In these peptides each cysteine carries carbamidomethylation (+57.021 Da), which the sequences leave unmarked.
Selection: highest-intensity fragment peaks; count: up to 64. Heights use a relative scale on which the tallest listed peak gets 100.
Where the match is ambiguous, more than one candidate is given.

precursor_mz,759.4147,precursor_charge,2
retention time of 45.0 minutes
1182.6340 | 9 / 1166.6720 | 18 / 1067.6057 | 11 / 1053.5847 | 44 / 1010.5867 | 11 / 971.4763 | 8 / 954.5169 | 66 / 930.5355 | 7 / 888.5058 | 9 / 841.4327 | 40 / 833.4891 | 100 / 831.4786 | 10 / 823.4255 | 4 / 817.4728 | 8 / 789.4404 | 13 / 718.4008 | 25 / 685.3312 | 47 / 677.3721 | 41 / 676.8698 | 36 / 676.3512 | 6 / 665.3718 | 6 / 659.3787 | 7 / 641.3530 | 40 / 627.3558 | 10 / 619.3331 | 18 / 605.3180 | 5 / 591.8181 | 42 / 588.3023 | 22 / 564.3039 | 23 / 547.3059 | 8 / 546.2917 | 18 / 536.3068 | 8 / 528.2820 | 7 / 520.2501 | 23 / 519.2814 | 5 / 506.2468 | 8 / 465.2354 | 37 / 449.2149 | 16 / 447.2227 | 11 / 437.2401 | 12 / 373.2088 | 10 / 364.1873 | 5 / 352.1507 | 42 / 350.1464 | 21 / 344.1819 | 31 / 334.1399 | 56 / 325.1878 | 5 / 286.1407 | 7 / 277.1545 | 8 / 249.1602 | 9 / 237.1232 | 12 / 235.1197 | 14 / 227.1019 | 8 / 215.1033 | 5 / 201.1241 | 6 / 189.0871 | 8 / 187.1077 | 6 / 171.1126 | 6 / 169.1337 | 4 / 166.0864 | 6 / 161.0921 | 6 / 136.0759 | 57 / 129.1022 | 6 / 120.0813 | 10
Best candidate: TSYLVLRPHDVAF
Confidence: 0.90
Alternatives: -
From protein: Disintegrin and metalloproteinase domain-containing protein 2 (ADAM2, Q99965)
Location: 255-267
Precursor neutral mass: 1516.815 Da
Order not shown by the fragments: T1-S2
Peak labels: 120.08 -> imm F, 136.08 -> imm Y, 161.09 -> a2, 166.09 -> y1, 171.11 -> int VA, 187.11 -> int DV-CO, 189.09 -> b2, 215.10 -> int DV, 235.12 -> int PH, 237.12 -> y2, 249.16 -> int YL-CO, 277.15 -> int YL, 286.14 -> int DVA, 334.14 -> b3-H2O, 350.15 -> int PHD, 352.15 -> b3, 364.19 -> int SYL, 437.24 -> a4, 447.22 -> b4-H2O, 449.21 -> int PHDV, 465.24 -> b4, 506.25 -> int RPHD, 520.25 -> int PHDVA, 536.31 -> a5, 546.29 -> b5-H2O, 564.30 -> b5, 591.82 -> b10²⁺, 641.35 -> b11²⁺, 659.38 -> b6-H2O, 665.37 -> y11²⁺, 676.87 -> b12²⁺, 677.37 -> b12²⁺ isotope, 685.33 -> y6, 823.43 -> y7-H2O, 833.49 -> b7, 841.43 -> y7, 930.54 -> b8, 954.52 -> y8, 1053.58 -> y9, 1067.61 -> b9, 1166.67 -> y10, 1182.63 -> b10

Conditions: The sample was sourced from Homo sapiens. Fragmentation method: HCD.